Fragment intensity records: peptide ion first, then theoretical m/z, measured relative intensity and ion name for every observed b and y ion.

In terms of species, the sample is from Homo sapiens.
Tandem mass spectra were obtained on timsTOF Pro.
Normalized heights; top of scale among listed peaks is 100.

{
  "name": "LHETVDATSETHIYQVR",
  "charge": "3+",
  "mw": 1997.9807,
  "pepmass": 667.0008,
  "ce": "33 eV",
  "mz": [251.15, 380.19, 402.25, 408.23, 458.75, 481.24, 565.31, 566.79, 580.31, 617.31, 652.83, 661.30, 678.39, 695.34, 710.35, 759.88, 810.40, 815.45, 874.93, 916.50, 954.45, 1045.54, 1083.50, 1132.57, 1184.54, 1233.62, 1304.66, 1419.69],
  "abundance": [49, 79, 43, 53, 53, 42, 100, 69, 52, 49, 55, 56, 25, 57, 44, 56, 40, 76, 38, 21, 25, 18, 16, 24, 27, 5, 40, 58],
  "annotation": ["b2", "b3", "y3", "y6(2+)", "y7(2+)", "b4", "y4", "y9(2+)", "b5", "y10(2+)", "y11(2+)", "b12(2+)", "y5", "b6", "y12(2+)", "y13(2+)", "y14(2+)", "y6", "y15(2+)", "y7", "b9", "y8", "b10", "y9", "b11", "y10", "y11", "y12"]
}

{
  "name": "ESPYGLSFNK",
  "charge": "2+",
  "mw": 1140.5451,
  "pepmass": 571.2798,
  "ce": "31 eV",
  "mz": [261.16, 408.22, 495.26, 608.34, 647.30, 665.36, 828.43, 925.48, 1012.51],
  "abundance": [100, 52, 50, 78, 51, 86, 81, 89, 16],
  "annotation": ["y2", "y3", "y4", "y5", "b6", "y6", "y7", "y8", "y9"]
}

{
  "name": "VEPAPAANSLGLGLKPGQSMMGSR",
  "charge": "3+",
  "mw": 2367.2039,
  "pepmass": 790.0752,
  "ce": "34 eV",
  "mz": [229.12, 326.17, 397.21, 450.21, 475.71, 581.25, 596.30, 624.81, 668.29, 709.87, 766.41, 796.34, 809.92, 853.37, 866.95, 894.49, 902.46, 937.98, 950.42, 986.51, 1022.03, 1054.04, 1070.55, 1078.51, 1531.81],
  "abundance": [61, 28, 44, 32, 42, 36, 41, 85, 32, 100, 47, 11, 42, 36, 60, 11, 69, 45, 27, 79, 61, 37, 40, 13, 23],
  "annotation": ["b2", "b3", "b4", "y4", "y9(2+)", "y5", "y11(2+)", "y12(2+)", "y6", "y14(2+)", "y15(2+)", "y7", "y16(2+)", "y8", "y17(2+)", "b19(2+)", "y18(2+)", "y19(2+)", "y9", "y20(2+)", "y21(2+)", "b22(2+)", "y22(2+)", "y10", "y15"]
}

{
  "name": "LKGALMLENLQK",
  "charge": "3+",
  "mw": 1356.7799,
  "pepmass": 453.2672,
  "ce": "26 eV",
  "mz": [242.19, 275.17, 370.24, 372.72, 388.26, 438.24, 483.33, 494.78, 502.30, 530.30, 614.37, 631.34, 744.43, 875.47],
  "abundance": [7, 46, 34, 45, 33, 100, 58, 44, 39, 55, 68, 77, 52, 44],
  "annotation": ["b2", "y2", "b4", "y6(2+)", "y3", "y7(2+)", "b5", "y8(2+)", "y4", "y9(2+)", "b6", "y5", "y6", "y7"]
}

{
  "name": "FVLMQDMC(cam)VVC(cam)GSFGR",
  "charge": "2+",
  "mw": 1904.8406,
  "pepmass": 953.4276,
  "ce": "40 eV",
  "mz": [247.14, 360.23, 379.21, 466.24, 491.27, 523.26, 619.33, 683.29, 734.35, 782.36, 865.39, 881.43, 1025.43, 1041.46, 1124.49, 1223.56, 1287.53, 1415.59, 1546.63],
  "abundance": [67, 41, 100, 51, 42, 73, 44, 99, 48, 61, 45, 36, 39, 27, 63, 16, 17, 69, 42],
  "annotation": ["b2", "b3", "y3", "y4", "b4", "y5", "b5", "y6", "b6", "y7", "b7", "y8", "b8", "y9", "b9", "b10", "y11", "y12", "y13"]
}

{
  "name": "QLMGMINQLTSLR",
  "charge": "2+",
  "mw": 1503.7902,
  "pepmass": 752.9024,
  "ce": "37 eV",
  "mz": [288.20, 373.19, 375.24, 430.21, 476.28, 561.25, 589.37, 674.34, 717.43, 831.47, 916.44, 944.55, 1075.59, 1132.61, 1263.65],
  "abundance": [30, 63, 42, 28, 62, 64, 100, 59, 57, 58, 29, 26, 49, 6, 15],
  "annotation": ["y2", "b3", "y3", "b4", "y4", "b5", "y5", "b6", "y6", "y7", "b8", "y8", "y9", "y10", "y11"]
}

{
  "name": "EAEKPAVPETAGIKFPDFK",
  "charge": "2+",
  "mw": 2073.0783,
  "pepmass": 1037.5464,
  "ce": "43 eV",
  "mz": [330.13, 458.22, 506.26, 555.28, 653.33, 725.38, 781.42, 951.53, 1349.71],
  "abundance": [27, 63, 100, 79, 55, 54, 84, 71, 30],
  "annotation": ["b3", "b4", "y4", "b5", "y5", "b7", "y6", "y8", "y12"]
}

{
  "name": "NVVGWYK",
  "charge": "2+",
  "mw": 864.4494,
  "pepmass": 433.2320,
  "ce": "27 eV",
  "mz": [310.18, 313.19, 496.26, 553.28, 652.35, 719.35, 751.41],
  "abundance": [50, 18, 29, 47, 100, 63, 35],
  "annotation": ["y2", "b3", "y3", "y4", "y5", "b6", "y6"]
}

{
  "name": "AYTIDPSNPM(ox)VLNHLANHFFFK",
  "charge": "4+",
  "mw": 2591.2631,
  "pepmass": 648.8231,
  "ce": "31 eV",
  "mz": [336.16, 441.25, 580.80, 588.32, 725.38, 743.90, 839.42, 865.95, 910.46, 922.97, 934.45, 1015.01, 1072.52, 1274.64],
  "abundance": [20, 97, 68, 56, 65, 56, 52, 77, 56, 53, 29, 100, 54, 44],
  "annotation": ["b3", "y3", "y9(2+)", "y4", "y5", "y12(2+)", "y6", "y14(2+)", "y7", "y15(2+)", "b17(2+)", "y17(2+)", "y18(2+)", "y10"]
}

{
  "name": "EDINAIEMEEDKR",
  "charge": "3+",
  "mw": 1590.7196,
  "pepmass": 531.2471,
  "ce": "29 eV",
  "mz": [245.08, 303.21, 338.67, 358.16, 404.19, 418.24, 468.71, 472.20, 525.25, 547.28, 560.77, 617.79, 656.32, 674.33, 676.33, 731.85, 785.37, 807.37, 936.41, 1049.49],
  "abundance": [19, 100, 38, 23, 31, 63, 44, 19, 39, 39, 50, 37, 41, 37, 34, 31, 24, 38, 4, 15],
  "annotation": ["b2", "y2", "y5(2+)", "b3", "y6(2+)", "y3", "y7(2+)", "b4", "y8(2+)", "y4", "y9(2+)", "y10(2+)", "b6", "y11(2+)", "y5", "y12(2+)", "b7", "y6", "y7", "y8"]
}

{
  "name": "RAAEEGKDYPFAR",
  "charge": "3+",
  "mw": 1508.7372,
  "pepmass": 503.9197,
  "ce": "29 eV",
  "mz": [246.16, 299.18, 393.22, 428.23, 429.21, 477.25, 490.28, 510.74, 541.77, 557.27, 614.29, 653.34, 677.33, 742.38, 768.37, 857.41, 896.46, 1082.53],
  "abundance": [15, 17, 23, 50, 43, 11, 100, 18, 18, 8, 21, 28, 15, 9, 27, 12, 2, 11],
  "annotation": ["y2", "b3", "y3", "b4", "b8(2+)", "y8(2+)", "y4", "b9(2+)", "y9(2+)", "b5", "b6", "y5", "y12(2+)", "b7", "y6", "b8", "y7", "y9"]
}

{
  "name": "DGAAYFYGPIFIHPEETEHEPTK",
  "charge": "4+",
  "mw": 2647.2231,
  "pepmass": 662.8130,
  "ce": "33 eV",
  "mz": [244.09, 248.16, 315.13, 345.21, 474.26, 478.19, 598.78, 625.26, 667.30, 726.85, 797.38, 841.41, 853.92, 930.96, 1012.49, 1086.03, 1196.54],
  "abundance": [73, 79, 53, 49, 65, 74, 92, 49, 36, 51, 99, 38, 78, 80, 100, 69, 21],
  "annotation": ["b3", "y2", "b4", "y3", "y4", "b5", "y10(2+)", "b6", "y11(2+)", "b13(2+)", "y13(2+)", "y7", "y14(2+)", "y16(2+)", "y17(2+)", "y18(2+)", "y10"]
}

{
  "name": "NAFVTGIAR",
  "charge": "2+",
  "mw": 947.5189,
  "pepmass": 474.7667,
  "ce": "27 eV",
  "mz": [333.16, 416.26, 517.31, 616.38, 763.45, 834.48],
  "abundance": [46, 59, 100, 96, 33, 38],
  "annotation": ["b3", "y4", "y5", "y6", "y7", "y8"]
}

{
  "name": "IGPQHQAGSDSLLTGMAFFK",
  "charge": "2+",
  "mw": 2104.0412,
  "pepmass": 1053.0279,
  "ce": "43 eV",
  "mz": [396.22, 441.25, 533.28, 661.34, 732.38, 801.40, 876.43, 1229.62, 1304.66],
  "abundance": [52, 73, 100, 65, 66, 61, 56, 78, 45],
  "annotation": ["b4", "y3", "b5", "b6", "b7", "y7", "b9", "y11", "b13"]
}